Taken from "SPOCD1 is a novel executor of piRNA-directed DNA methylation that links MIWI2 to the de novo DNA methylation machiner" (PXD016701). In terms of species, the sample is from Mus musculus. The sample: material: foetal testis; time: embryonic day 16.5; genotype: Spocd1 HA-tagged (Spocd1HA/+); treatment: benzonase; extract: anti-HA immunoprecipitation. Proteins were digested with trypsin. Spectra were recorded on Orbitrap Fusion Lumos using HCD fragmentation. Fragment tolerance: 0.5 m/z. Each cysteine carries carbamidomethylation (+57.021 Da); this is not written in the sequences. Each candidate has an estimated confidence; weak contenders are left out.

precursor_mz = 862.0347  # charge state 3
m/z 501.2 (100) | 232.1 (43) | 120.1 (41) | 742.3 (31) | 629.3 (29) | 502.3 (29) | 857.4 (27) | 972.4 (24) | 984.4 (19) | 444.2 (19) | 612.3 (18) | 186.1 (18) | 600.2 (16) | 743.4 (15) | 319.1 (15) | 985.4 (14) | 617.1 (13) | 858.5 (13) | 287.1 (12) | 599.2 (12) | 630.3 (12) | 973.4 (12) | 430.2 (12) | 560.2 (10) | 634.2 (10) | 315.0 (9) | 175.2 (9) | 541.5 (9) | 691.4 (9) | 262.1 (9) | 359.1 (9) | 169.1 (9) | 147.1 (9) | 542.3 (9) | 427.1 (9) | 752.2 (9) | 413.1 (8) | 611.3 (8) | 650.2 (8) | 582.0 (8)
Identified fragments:
ion	m/z
y1	175.2
y2	232.1
y4	444.2
y5	501.2
y6	629.3
y7	742.3
y8	857.4
y9	972.4
y18²⁺	984.4
b2	186.1
b3	287.1
b6	617.1
b12²⁺	634.2
y6-H2O	611.3
y6-NH3	612.3
b2-NH3	169.1
b6-H2O	599.2
b6-NH3	600.2
imm. F	120.1
y5 M+1	502.3
y6 M+1	630.3
y7 M+1	743.4
y8 M+1	858.5
y9 M+1	973.4
Putative IDs:
#1 GQTCGLCGNFNGFAQDDLQGPDGR (90%)
Mods: only the fixed ones
Molecular formula: C105H158N34O39S2
Precursor mass error: -1.7 ppm
From protein: Kielin/chordin-like protein (Kcp, Q3U492)
Neutral mass: 2583.082 Da
Residues whose order the peaks leave open: G1-Q2, C4-L6, C7-G12, F13-Q15, P21-D22